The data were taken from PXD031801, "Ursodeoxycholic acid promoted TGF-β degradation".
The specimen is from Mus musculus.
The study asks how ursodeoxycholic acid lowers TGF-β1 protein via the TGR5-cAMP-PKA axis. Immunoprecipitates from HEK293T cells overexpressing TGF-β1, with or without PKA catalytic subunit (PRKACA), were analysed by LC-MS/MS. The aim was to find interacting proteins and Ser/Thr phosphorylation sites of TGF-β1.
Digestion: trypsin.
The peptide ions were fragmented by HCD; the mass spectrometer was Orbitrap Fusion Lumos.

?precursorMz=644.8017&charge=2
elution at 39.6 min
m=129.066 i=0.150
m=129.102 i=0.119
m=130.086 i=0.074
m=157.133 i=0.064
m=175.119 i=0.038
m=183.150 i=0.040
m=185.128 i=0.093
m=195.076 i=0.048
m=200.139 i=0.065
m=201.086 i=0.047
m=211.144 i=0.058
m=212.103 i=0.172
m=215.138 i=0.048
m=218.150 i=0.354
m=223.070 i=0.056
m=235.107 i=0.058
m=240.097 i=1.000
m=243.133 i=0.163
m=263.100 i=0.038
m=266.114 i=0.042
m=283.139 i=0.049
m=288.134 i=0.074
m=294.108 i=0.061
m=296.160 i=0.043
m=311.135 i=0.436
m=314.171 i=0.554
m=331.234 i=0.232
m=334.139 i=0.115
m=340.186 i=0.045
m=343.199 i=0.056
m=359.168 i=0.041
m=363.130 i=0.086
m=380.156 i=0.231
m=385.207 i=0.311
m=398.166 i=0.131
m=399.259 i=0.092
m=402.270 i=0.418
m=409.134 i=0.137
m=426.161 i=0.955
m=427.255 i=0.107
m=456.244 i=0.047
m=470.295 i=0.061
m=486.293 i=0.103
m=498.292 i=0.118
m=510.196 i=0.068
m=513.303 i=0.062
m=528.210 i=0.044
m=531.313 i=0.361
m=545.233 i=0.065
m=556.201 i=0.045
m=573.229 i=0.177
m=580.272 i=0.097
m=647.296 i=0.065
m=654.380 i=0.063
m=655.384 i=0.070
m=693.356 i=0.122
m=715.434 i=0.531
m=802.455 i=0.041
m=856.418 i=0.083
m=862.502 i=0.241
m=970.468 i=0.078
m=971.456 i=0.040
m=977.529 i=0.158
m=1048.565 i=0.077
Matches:
1. GNFNYIEFT[Formyl]R: 40%
Assignments:
693.356 y5
580.272 y4
856.418 y6
970.468 y7
175.119 y1